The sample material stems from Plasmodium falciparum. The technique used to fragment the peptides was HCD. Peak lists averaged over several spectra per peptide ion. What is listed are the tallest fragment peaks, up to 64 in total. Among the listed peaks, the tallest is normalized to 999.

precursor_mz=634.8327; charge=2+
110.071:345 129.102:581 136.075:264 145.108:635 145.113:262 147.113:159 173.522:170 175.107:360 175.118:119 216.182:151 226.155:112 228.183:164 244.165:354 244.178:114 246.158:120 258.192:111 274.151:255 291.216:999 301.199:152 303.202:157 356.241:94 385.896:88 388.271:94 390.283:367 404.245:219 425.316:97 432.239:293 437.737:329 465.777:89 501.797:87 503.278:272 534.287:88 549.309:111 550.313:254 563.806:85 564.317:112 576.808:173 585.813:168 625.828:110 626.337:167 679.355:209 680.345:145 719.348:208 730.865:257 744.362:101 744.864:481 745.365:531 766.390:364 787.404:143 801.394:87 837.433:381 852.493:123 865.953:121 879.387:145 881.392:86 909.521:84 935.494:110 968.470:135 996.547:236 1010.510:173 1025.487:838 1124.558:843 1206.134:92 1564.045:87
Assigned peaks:
* 145.108 = tag ion
* 216.182 = a1
* 244.178 = b1
* 291.216 = y1
* 301.199 = b2
* 390.283 = y2
* 404.245 = a3
* 432.239 = b3
* 503.278 = b4
* 550.313 = y3
* 625.828 = prec-H2O 2+
* 626.337 = prec-H2O 2+ isotope
* 679.355 = y4
* 719.348 = b6
* 766.390 = y5
* 837.433 = y6
* 879.387 = b7
* 968.470 = y7
* 1025.487 = y8
ID: [iTRAQ4plex]-VGMASEC[Carbamidomethyl]VK[iTRAQ4plex] (99%)
Modified residues: an iTRAQ 4-plex tag on the N-terminus, carbamidomethylation on C7 and an iTRAQ 4-plex tag on K9
Chemical formula: C47[13C]6H93N13[15N]2O16S2
Calculated mass: 1267.6508 Da
Intensity explained: 40%
Stretches of unproven order: none